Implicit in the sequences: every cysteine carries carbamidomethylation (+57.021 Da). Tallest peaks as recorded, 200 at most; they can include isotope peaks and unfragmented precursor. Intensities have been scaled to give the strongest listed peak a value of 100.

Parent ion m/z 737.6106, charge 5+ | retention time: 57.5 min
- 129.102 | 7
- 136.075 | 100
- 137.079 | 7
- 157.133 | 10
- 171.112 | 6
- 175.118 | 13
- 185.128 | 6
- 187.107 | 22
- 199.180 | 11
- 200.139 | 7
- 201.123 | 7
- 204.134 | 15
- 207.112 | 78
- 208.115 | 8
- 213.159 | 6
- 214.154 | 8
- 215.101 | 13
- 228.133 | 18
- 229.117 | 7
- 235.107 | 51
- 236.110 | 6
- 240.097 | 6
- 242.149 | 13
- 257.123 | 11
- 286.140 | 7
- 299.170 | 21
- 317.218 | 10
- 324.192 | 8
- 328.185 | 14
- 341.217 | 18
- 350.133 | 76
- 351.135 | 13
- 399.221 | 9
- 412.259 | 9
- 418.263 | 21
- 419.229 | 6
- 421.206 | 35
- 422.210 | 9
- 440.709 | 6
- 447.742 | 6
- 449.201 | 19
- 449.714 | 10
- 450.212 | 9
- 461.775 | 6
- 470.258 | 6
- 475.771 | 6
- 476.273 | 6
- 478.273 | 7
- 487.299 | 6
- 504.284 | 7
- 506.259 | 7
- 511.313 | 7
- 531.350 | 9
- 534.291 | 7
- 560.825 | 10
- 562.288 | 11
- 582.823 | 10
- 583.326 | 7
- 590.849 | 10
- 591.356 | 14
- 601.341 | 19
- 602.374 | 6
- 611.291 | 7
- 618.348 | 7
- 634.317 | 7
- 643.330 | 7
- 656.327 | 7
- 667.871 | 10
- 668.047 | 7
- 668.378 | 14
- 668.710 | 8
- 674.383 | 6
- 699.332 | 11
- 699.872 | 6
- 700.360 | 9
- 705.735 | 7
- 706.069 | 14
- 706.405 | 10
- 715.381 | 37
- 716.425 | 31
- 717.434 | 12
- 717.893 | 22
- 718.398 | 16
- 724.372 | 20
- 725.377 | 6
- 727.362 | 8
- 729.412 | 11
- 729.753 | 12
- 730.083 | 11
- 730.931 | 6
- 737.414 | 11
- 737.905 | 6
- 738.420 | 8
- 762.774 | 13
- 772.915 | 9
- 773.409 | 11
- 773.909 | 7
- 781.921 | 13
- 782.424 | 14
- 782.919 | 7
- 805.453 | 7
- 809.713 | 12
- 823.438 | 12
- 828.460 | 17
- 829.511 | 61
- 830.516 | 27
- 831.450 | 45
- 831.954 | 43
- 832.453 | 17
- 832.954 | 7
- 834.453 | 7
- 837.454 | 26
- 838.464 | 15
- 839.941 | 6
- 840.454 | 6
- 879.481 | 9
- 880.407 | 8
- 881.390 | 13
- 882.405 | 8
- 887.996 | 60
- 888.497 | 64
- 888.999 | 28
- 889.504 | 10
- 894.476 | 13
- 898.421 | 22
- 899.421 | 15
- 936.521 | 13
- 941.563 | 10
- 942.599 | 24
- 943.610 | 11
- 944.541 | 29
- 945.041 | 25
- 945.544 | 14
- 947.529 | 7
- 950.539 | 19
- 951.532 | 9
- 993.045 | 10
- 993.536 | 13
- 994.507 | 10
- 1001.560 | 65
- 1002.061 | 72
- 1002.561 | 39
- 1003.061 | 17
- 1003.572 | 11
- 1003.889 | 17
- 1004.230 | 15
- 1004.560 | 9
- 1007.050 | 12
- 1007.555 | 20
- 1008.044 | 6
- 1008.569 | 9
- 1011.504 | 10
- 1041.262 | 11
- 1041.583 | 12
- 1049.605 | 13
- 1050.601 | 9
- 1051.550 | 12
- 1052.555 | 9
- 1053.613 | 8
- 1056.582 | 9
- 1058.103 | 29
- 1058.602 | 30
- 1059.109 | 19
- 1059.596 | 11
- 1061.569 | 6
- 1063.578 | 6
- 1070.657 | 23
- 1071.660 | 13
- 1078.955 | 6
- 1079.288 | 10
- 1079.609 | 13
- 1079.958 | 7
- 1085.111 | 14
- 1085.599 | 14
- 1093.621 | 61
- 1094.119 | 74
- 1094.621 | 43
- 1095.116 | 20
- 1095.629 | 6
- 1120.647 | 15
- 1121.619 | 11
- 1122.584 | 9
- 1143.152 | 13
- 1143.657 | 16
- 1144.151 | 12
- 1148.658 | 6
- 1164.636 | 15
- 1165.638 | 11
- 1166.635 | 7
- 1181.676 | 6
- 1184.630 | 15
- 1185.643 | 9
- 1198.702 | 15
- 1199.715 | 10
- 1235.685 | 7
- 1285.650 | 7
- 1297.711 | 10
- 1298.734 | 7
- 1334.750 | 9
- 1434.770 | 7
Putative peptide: YADVIIPRGADN[+0.9840]LVAINLIVQHIQDILNGGPSKR
Estimated confidence: leaning, 75%
Other possibilities: YADVIIPRGADNLVAINLIVQHIQDILNGGPSKR at M+1 (doubtful, 20%)
Taxon: Homo sapiens
Measured neutral mass: 3683.017 Da
Peak annotations (best match): immonium Y (136.075), immonium Y isotope (137.079), internal AI-CO (157.133), internal VA (171.112), y1+ (175.118), internal AI (185.128), internal DV-CO (187.107), internal IN-CO (200.139), internal N[+0.9840]L-CO (201.123), a2+ (207.112), a2+ isotope (208.115), internal VI (213.159), internal IQ-CO (214.154), internal DV (215.101), internal IN (228.133), internal N[+0.9840]L (229.117), b2+ (235.107), b2+ isotope (236.110), internal IQ (242.149), internal ADV (286.140), internal AIN (299.170), internal DVI (328.185), internal INL (341.217), b3+ (350.133), b3+ isotope (351.135), internal ADVI (399.221), a4+ (421.206), a4+ isotope (422.210), b4+ (449.201), internal IQDI (470.258), internal IVQH (478.273), y4+ (487.299), a5+ (534.291), b5+ (562.288), y6+ (601.341), y18+++ (668.047), y18+++ isotope (668.378), y18+++ 2nd isotope (668.710), b13++ (700.360), y19+++ (705.735), y19+++ isotope (706.069), y19+++ 2nd isotope (706.405), y7+ (715.381), y13++ (717.893), y13++ isotope (718.398), y20+++ (729.412), y20+++ isotope (729.753), y20+++ 2nd isotope (730.083), y14-H2O++ (772.915), y14-NH3++ (773.409), y14-NH3++ isotope (773.909), y14++ (781.921), y14++ isotope (782.424), y14++ 2nd isotope (782.919), y8+ (828.460), y15++ (831.450), y15++ isotope (831.954), y15++ 2nd isotope (832.453), y15++ 3rd isotope (832.954), y16-NH3++ (879.481), y16++ (887.996), y16++ isotope (888.497), y16++ 2nd isotope (888.999), y16++ 3rd isotope (889.504), y17++ (944.541), y17++ isotope (945.041), y17++ 2nd isotope (945.544), y18-NH3++ (993.045), y18++ (1001.560), y18++ isotope (1002.061), y18++ 2nd isotope (1002.561), y18++ 3rd isotope (1003.061), y28+++ (1003.889), y28+++ isotope (1004.230), y28+++ 2nd isotope (1004.560), y29+++ (1041.583), b10+ (1056.582), y19++ (1058.103), y19++ isotope (1058.602), y19++ 2nd isotope (1059.109), y20-NH3++ (1085.111), y20++ (1093.621), y20++ isotope (1094.119), y20++ 2nd isotope (1094.621), y20++ 3rd isotope (1095.116), y21++ (1143.152), y21++ isotope (1143.657), y21++ 2nd isotope (1144.151), y11+ (1184.630), y11+ isotope (1185.643), y12+ (1297.711), y13+ (1434.770)

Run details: organism=Homo sapiens. Protease: trypsin. Acquired with HCD fragmentation.